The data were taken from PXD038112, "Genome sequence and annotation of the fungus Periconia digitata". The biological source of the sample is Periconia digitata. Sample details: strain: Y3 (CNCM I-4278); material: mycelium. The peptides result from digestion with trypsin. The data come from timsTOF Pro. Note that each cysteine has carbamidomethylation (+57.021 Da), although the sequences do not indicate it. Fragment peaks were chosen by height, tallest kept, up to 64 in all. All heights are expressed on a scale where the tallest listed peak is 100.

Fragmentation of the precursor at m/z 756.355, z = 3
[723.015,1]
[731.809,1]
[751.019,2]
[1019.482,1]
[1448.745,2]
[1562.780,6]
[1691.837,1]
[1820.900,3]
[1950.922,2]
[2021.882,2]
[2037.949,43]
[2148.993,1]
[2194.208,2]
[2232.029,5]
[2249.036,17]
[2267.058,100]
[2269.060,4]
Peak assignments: 731.809 b12++ | 1019.482 y18++ | 1448.745 y13 | 1562.780 y14 | 1691.837 y15 | 1950.922 y17 | 2037.949 y18 | 2148.993 y19-NH3 | 2267.058 parent
Sequence: TQSMQENPHYFVASNISVSK (0.90)
Molecular formula: C98H151N27O33S
Intensity explained: 82%
Bond coverage: 6 of 19
From protein: Acetyltransferase component of pyruvate dehydrogenase complex (PDIGIT_LOCUS283, A0A9W4U2Q0)
Residues: 271-290
Organism: Periconia digitata
Measured neutral mass: 2266.043 Da
Termini: one end was not made by the enzyme
Order not fixed by the main ion series: T1-Q2, M4-Q5, P8-V12, A13-K20